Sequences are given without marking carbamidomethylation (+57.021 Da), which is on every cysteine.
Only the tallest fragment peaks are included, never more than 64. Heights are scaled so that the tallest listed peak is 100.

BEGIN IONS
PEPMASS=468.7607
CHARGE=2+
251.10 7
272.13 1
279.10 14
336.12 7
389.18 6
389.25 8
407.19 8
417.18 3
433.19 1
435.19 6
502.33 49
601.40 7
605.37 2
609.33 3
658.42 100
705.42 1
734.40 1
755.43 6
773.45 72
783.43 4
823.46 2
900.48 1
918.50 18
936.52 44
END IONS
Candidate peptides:
  YDGVIK(+86.04)R	90%
Modifications: hydroxyisobutyrylation on K6; Formula: C42H69N11O13; Error: -0.8 ppm; Matched intensity: 89%; Neutral mass: 935.507 Da
Interpreted peaks: 389.25 [y2], 502.33 [y3], 601.40 [y4], 658.42 [y5], 773.45 [y6], 279.10 [b2], 336.12 [b3], 435.19 [b4], 755.43 [y6-H2O], 417.18 [b4-H2O], 251.10 [a2], 407.19 [a4], 936.52 [parent]

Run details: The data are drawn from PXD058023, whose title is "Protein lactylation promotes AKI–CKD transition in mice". The sample derives from Mus musculus. The sample: material: kidney. Enzyme: trypsin. Spectra were acquired on timsTOF Pro. Fragments with a clear isotope pattern were recalculated as singly charged ions.